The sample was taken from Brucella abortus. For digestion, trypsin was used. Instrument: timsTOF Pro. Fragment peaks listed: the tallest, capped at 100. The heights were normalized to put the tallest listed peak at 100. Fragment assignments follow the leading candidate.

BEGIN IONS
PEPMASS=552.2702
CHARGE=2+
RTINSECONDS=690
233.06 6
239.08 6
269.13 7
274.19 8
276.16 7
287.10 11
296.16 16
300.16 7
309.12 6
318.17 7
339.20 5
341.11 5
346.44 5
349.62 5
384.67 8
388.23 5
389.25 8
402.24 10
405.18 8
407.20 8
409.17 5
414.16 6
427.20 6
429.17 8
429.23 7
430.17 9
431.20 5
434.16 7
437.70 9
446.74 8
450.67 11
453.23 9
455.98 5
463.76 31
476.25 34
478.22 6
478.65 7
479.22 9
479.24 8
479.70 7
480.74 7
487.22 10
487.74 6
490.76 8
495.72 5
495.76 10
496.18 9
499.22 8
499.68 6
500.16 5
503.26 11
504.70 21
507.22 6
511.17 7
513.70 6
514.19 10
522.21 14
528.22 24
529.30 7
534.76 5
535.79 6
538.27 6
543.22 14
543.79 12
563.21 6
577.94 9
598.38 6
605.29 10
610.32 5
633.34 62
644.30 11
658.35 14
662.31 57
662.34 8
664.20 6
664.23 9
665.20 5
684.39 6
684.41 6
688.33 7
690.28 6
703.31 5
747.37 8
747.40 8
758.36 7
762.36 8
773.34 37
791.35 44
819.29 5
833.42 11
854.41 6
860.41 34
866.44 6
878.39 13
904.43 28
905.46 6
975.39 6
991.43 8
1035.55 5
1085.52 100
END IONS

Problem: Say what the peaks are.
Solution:
  296.16 b3-NH3
  300.16 int(LEG)
  476.25 y4
  479.24 y9-H2O++
  605.29 y5
  644.30 y6-H2O
  662.31 y6
  773.34 y7-H2O
  791.35 y7
  904.43 y8

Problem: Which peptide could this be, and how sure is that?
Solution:
* QALEGETAER 99%

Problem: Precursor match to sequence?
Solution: By calculation the m/z is 552.2700, which means an error of +0.3 ppm.

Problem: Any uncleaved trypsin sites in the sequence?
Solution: Count: 0.

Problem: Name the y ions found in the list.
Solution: y4, y5, y6, y7 and y8.

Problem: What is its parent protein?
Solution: Transcriptional regulator, GntR family (BruAb2_0419, Q578T8), residues 122 to 131.